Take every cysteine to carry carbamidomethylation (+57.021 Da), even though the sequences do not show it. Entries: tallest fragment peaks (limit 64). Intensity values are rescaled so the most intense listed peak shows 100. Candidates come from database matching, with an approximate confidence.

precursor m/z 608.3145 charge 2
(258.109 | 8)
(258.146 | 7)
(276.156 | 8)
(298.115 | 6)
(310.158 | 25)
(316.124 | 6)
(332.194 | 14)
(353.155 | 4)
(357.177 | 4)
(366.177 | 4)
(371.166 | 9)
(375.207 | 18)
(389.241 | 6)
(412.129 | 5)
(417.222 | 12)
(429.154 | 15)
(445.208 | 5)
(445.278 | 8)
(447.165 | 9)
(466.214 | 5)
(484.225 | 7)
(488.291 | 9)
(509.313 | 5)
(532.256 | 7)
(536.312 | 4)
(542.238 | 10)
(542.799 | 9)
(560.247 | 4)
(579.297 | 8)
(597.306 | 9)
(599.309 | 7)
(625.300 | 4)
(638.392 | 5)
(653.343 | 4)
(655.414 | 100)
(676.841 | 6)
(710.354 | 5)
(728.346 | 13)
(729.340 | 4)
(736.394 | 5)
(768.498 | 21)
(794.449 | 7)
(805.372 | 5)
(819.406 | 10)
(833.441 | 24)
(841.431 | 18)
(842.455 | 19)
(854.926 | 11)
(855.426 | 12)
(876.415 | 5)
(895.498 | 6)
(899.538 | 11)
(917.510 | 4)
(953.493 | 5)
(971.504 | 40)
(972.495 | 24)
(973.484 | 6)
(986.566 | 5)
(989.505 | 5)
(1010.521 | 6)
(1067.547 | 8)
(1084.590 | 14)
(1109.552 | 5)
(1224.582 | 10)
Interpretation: MLEK(+226.08)LMPK
Estimated probability: 90%
Other possibilities: nothing close
Modifications: biotinylation on K4
Molecular formula: C54H94N12O13S3
Calculated monoisotopic mass: 1214.6225 Da
Precursor mass error: -6.7 ppm
Bonds covered: 5 of 7
Observed mass: 1214.614 Da
Order not fixed by the main ion series: M6-K8
Peak annotations: 375.21 = y3, 488.29 = y4, 542.80 = y7^2+, 579.30 = internal-LEK(+226.08)-H2O, 597.31 = internal-LEK(+226.08), 599.31 = precursor-H2O^2+, 728.35 = b4, 841.43 = b5, 842.46 = y5, 953.49 = y6-H2O, 971.50 = y6, 1084.59 = y7

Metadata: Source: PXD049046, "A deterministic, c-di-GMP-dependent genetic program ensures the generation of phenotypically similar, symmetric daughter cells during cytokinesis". organism=Myxococcus xanthus. The sample: material: cells; treatment: biotin 100 µM and cephalexin 35 µg/ml; time: 4 h; medium: 1% CTT liquid medium; extract: streptavidin enrichment of biotinylated proteins, on-bead tryptic digest. The protease used was trypsin. Note that the data were acquired on Orbitrap Exploris 480 with HCD fragmentation.